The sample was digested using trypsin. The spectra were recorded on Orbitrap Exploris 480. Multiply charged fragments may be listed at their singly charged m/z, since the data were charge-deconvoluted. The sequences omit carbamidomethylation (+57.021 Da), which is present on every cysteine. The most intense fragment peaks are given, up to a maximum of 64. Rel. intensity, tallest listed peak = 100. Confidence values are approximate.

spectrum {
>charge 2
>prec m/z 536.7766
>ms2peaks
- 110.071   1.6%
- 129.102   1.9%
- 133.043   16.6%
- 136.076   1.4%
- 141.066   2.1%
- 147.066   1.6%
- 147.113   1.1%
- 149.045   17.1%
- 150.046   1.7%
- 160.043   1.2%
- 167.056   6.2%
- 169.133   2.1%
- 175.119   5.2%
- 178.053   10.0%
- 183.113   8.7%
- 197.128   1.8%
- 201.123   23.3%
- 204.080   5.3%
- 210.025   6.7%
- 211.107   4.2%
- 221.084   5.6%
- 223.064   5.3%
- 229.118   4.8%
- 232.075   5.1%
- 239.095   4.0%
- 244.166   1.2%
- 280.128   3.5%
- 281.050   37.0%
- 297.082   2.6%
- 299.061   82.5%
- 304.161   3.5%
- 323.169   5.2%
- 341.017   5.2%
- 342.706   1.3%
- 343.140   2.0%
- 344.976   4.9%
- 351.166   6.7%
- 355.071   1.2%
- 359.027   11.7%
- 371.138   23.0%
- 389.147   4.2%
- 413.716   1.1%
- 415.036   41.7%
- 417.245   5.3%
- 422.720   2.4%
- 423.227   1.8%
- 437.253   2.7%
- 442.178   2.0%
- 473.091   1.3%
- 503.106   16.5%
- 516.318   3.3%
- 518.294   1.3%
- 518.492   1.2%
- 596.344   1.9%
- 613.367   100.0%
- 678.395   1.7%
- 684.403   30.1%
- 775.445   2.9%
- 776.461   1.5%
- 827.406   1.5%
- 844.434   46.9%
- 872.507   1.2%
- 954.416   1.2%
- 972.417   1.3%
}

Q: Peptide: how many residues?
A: 9 residues long.

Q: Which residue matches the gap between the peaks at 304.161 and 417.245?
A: Spacing 113.084 -> leucine or isoleucine (L/I), residue mass 113.084.

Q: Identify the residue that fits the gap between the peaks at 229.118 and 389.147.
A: The two peaks differ by 160.029; this matches cysteine (C) with carbamidomethylation, residue mass 160.031.

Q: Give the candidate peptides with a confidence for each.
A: EVCAPVIER
Conf.: very high, 99%

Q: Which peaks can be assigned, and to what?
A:
175.119,y1 +R
304.161,y2 +E
417.245,y3 +I
516.318,y4 +V
613.367,y5 +P
684.403,y6 +A
342.706,y6²⁺
844.434,y7 +C
422.720,y7²⁺
229.118,b2 +EV
389.147,b3 +C
596.344,y5-NH3
827.406,y7-NH3
413.716,y7-H2O²⁺
211.107,b2-H2O
371.138,b3-H2O
442.178,b4-H2O
201.123,a2
169.133,internal PV-CO
197.128,internal PV
204.080,internal CA-CO
232.075,internal CA
133.043,imm C(cam)